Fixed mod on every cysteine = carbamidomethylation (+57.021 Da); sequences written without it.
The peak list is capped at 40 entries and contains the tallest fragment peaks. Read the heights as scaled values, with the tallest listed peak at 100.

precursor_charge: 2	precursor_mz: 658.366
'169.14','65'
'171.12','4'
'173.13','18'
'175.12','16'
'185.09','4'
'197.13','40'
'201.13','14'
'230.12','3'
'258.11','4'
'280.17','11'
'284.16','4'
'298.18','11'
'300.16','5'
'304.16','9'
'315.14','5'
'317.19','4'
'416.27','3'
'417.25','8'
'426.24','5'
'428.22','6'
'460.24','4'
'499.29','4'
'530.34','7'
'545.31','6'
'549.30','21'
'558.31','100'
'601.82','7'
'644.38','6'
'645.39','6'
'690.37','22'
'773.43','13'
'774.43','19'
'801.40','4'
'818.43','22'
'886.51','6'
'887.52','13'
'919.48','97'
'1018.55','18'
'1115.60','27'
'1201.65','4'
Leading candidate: LSPVTQCLIER
Assignment confidence: 99%
Modifications: only the fixed ones
Molecular formula: C56H98N16O18S
Explained intensity: 83%
Backbone bonds with an ion: 10 of 10
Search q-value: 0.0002
Neutral mass: 1314.717 Da
Order not shown by the fragments: none
Ion assignments:
'169.14','65' "internal PV-CO"
'171.12','4' "?"
'173.13','18' "a2"
'175.12','16' "y1"
'185.09','4' "internal SP"
'197.13','40' "internal PV"
'201.13','14' "b2"
'230.12','3' "internal TQ"
'258.11','4' "?"
'280.17','11' "b3-H2O"
'284.16','4' "internal SPV"
'298.18','11' "b3"
'300.16','5' "?"
'304.16','9' "y2"
'315.14','5' "?"
'317.19','4' "?"
'416.27','3' "?"
'417.25','8' "y3"
'426.24','5' "internal PVTQ"
'428.22','6' "?"
'460.24','4' "y7++"
'499.29','4' "?"
'530.34','7' "y4"
'545.31','6' "?"
'549.30','21' "y9-H2O++"
'558.31','100' "y9++"
'601.82','7' "y10++"
'644.38','6' "?"
'645.39','6' "?"
'690.37','22' "y5"
'773.43','13' "?"
'774.43','19' "?"
'801.40','4' "y6-NH3"
'818.43','22' "y6"
'886.51','6' "?"
'887.52','13' "?"
'919.48','97' "y7"
'1018.55','18' "y8"
'1115.60','27' "y9"
'1201.65','4' "?"
Looks chimeric with: LGEQIEVEIQR, 2+, precursor 657.37. Ions: b2 171.12 | b3 300.16 | y3 416.27 | b4 428.22 | y4 545.31 | y5 644.38 | y6 773.43 | y7 886.51

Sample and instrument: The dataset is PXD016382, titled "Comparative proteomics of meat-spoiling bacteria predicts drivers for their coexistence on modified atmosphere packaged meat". The sample: material: bacterial cells; medium: meat simulation medium; time: exponential growth phase. Digestion of the proteins employed trypsin. For these measurements the instrument was Q Exactive HF-X and fragmentation was done by HCD.